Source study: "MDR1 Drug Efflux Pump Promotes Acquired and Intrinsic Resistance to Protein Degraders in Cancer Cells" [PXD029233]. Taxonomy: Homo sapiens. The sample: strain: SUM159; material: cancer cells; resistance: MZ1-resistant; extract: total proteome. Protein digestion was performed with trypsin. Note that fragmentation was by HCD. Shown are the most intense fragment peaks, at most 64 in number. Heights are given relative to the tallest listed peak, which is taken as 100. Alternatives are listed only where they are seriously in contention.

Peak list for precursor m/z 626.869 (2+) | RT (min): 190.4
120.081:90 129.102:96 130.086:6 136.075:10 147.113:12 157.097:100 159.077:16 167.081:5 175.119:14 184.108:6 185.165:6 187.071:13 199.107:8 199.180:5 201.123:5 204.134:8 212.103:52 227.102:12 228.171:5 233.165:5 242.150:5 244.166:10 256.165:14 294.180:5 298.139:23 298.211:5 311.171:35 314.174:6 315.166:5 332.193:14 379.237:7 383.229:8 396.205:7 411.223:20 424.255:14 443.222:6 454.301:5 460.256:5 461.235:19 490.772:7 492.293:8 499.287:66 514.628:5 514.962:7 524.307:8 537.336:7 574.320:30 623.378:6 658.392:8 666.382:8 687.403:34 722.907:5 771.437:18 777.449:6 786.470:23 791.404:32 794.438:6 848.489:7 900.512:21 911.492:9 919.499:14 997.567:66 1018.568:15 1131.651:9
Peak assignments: 147.113 y1, 204.134 y2, 332.193 y3, 461.235 y4, 574.320 y5, 687.403 y6, 786.470 y7, 900.512 y8, 997.567 y9, 499.287 y9²⁺, 157.097 b1, 256.165 b2, 130.086 y1-NH3, 315.166 y3-NH3, 443.222 y4-H2O, 490.772 y9-NH3²⁺, 129.102 a1, 228.171 a2, 184.108 internal PN-CO, 212.103 internal PN, 311.171 internal VPN, 424.255 internal PNVL, 537.336 internal PNVLL, 666.382 internal PNVLLE
Candidates, best first: {"(+43.01)-IVPNVLLEQGK": "90%"}
PTMs: carbamylation on the N-terminus
Chemical formula: C56H97N15O17
Monoisotopic mass: 1251.7187 Da
Explained intensity: 59%
Backbone bonds with an ion: 10 of 10
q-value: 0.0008
Taxon: Homo sapiens
Neutral mass: 1251.723 Da